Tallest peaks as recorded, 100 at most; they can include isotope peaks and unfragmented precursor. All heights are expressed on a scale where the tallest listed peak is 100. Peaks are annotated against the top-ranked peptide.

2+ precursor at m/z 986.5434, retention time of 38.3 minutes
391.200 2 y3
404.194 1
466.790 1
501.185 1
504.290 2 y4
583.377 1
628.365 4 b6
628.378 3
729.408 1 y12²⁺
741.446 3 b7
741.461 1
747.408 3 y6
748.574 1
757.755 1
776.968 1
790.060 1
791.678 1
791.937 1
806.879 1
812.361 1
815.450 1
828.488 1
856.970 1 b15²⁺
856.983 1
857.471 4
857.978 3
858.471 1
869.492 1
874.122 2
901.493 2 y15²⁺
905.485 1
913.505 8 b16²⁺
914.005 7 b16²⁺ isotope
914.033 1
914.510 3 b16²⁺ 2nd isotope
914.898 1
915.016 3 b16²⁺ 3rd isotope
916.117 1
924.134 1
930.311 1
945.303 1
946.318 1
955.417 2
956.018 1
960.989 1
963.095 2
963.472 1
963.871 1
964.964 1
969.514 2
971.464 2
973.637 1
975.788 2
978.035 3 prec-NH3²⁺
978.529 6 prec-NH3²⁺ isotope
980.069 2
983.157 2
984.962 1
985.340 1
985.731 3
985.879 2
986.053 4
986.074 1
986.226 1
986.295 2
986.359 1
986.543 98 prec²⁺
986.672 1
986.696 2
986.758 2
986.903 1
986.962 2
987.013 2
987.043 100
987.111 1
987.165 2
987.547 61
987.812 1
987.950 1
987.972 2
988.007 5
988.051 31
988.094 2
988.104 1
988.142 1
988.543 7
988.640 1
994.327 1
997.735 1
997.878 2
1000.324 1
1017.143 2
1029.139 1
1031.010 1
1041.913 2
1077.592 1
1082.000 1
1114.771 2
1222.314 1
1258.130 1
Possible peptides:
- AVKDTILQENLKDIMLQ: 99%
PTMs: none; Elemental formula: C86H150N22O28S; Theoretical neutral mass: 1971.0711 Da; Intensity explained: 31%; Bonds covered: 9 of 16; Precursor neutral mass: 1971.072 Da; Residues whose order the peaks leave open: A1-V2, K3-T5, Q8-L11, K12-D13

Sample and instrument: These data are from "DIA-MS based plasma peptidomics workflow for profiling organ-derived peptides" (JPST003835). Material from Mus musculus was analysed. The peptides were measured without protease digestion. The experiment used timsTOF HT as its mass spectrometer.